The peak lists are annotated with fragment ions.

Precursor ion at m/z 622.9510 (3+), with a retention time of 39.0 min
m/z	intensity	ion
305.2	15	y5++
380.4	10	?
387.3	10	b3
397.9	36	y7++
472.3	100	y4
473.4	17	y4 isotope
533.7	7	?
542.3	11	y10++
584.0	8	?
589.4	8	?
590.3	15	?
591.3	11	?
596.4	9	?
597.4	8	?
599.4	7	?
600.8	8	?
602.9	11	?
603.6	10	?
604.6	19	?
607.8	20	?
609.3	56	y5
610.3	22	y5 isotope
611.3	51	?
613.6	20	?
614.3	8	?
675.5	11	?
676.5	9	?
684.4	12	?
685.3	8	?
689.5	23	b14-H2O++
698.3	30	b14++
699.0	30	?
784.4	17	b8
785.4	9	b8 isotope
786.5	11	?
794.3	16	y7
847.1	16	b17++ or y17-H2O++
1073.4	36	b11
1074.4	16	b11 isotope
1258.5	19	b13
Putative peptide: RTEGPGGESSDGQHPAER
Estimated confidence: probable, 90%
Mods: none
Precursor mass error: +3.2 ppm
Intensity explained: 59%
Backbone bonds with an ion: 5 of 17
Residues the ladder does not order: R1-E3, G4-E8, S9-D11, G12-Q13, P15-R18

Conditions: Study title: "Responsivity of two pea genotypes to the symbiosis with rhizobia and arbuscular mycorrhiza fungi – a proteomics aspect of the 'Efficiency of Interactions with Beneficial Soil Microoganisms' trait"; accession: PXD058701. The biological material was derived from Lathyrus oleraceus. Protease used: trypsin. Precursors were fragmented using CID; instrument: LTQ Orbitrap. Fragment tolerance: 0.5 m/z.